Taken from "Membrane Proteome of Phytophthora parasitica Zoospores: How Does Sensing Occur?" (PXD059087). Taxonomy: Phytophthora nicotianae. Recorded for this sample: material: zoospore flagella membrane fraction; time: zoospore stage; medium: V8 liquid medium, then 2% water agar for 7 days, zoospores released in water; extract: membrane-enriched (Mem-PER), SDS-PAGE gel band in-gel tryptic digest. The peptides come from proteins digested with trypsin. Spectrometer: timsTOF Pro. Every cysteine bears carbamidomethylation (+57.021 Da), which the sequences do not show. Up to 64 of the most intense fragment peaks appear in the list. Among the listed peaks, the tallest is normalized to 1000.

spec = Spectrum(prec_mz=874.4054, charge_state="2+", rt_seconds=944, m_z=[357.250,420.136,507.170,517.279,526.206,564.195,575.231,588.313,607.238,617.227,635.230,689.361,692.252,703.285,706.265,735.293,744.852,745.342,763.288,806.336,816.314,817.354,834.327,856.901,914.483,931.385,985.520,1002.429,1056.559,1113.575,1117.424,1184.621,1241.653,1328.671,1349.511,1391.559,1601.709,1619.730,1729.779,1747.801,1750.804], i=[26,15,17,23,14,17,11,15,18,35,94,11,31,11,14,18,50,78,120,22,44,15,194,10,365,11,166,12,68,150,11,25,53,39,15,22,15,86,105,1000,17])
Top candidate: GAMCSGAGAAPAGTACPLK (firm)
Modified residues: only the fixed ones
Formula: C70H118N22O24S3
Precursor error: +6.3 ppm
Share of listed intensity explained: 90%
Stretches of unproven order: G1-A2, P17-L18
Labelled peaks: {"parent+": 1747.801, "y9+": 914.483, "b10+": 834.327, "y10+": 985.520, "y12+": 1113.575, "b9+": 763.288, "b7+": 635.230, "y17+": 1619.730, "y11+": 1056.559, "y14+": 1241.653, "y16++": 744.852, "b10-H2O+": 816.314, "y15+": 1328.671, "b7-H2O+": 617.227, "b8+": 692.252, "y3+": 357.250, "y13+": 1184.621, "y4+": 517.279, "b16+": 1391.559, "a10+": 806.336, "a7+": 607.238, "a9+": 735.293, "b6+": 564.195, "b5+": 507.170, "y5+": 588.313, "b4+": 420.136, "b18+": 1601.709, "b12+": 1002.429, "b11+": 931.385, "y6+": 689.361}